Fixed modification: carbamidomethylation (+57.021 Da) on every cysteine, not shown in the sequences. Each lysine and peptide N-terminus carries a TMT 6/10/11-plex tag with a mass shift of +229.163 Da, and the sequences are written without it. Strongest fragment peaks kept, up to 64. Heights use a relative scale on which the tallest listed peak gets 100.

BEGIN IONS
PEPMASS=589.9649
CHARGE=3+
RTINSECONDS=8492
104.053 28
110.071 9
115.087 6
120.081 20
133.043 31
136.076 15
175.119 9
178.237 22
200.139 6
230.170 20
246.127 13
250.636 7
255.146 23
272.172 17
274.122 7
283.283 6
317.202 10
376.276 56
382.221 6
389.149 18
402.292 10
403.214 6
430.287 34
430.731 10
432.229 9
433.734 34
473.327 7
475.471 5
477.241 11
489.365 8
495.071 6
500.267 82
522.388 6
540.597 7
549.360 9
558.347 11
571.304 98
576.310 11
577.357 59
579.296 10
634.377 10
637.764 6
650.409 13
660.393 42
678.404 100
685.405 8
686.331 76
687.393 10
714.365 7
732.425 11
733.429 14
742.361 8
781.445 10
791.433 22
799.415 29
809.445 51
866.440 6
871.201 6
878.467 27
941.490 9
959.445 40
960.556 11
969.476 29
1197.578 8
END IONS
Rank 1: SIFTMCLDAPMPR
Probability correct: 0.99
Not ruled out: none
Precursor mass error: +0.5 ppm; Intensity explained: 70%; Cleavages seen: 12 of 12; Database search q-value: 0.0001; Protein: Choline/carnitine acyltransferase domain-containing protein (CRAT, A0ABI7XV32); Residues: 282-294; Protein's organism: Felis catus; Order taken from the database: none
Peak annotations:
y1	175.119
y2	272.172
y3	403.214
y4	500.267
y4^2+	250.636
y5	571.304
y6	686.331
y7	799.415
y8	959.445
b1	317.202
b2	430.287
b3	577.357
b4	678.404
b5	809.445
b6	969.476
b8	1197.578
y2-17	255.146
b4-18	660.393
b5-18	791.433
a2	402.292
a3	549.360
a4	650.409
a5	781.445
int(CL-28)	246.127
int(CL)	274.122
int(CLD)	389.149
imm(M)	104.053
imm(F)	120.081
imm(C(cam))	133.043
whole tag	230.170

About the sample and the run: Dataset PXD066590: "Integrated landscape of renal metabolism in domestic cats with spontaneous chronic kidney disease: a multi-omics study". The sample was taken from Felis catus. Enzyme used for proteolysis: trypsin. Mass spectrometer used: Orbitrap Fusion Lumos.